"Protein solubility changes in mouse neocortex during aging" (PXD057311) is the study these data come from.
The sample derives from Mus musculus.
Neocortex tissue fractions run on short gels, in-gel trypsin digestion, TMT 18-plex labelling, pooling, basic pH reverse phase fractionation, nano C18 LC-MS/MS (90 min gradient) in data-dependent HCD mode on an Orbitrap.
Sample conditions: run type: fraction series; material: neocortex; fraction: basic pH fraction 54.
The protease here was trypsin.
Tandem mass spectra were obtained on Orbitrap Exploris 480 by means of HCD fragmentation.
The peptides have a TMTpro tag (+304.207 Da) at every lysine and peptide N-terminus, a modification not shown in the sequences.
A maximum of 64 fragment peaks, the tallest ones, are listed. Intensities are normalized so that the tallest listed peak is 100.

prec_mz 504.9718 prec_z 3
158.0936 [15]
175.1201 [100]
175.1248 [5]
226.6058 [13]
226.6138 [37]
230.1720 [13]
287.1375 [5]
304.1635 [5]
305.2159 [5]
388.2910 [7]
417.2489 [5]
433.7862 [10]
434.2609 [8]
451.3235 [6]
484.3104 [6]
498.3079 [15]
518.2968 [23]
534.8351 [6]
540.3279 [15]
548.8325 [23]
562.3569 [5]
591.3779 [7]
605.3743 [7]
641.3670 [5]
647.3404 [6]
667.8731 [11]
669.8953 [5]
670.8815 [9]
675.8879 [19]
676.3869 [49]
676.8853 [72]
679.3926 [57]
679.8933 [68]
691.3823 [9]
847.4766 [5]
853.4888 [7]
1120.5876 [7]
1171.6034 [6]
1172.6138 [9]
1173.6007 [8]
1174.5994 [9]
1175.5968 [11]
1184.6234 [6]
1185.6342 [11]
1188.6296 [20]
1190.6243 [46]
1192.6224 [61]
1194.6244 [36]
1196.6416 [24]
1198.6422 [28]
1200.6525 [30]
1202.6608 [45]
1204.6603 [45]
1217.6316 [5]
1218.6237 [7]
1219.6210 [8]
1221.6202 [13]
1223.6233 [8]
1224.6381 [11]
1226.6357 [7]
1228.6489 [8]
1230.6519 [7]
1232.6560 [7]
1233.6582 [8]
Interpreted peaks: 175.1201 (y1 +R), 304.1635 (y2 +E), 417.2489 (y3 +L), 518.2968 (y4 +T), 647.3404 (y5 +E), 540.3279 (y6^2 +K), 434.2609 (b1 +E), 433.7862 (b2^2 +K), 498.3079 (b3^2 +E), 548.8325 (b4^2 +T), 605.3743 (b5^2 +L), 669.8953 (b6^2 +E), 158.0936 (y1-NH3), 287.1375 (y2-NH3), 305.2159 (whole tag)
Sequence: EKETLER (confidence 0.99)
Calculated mass: 1511.8805 Da
Mass error: +8.7 ppm
Matched intensity: 21%
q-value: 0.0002
Observed mass: 1511.894 Da
Order not shown by the fragments: none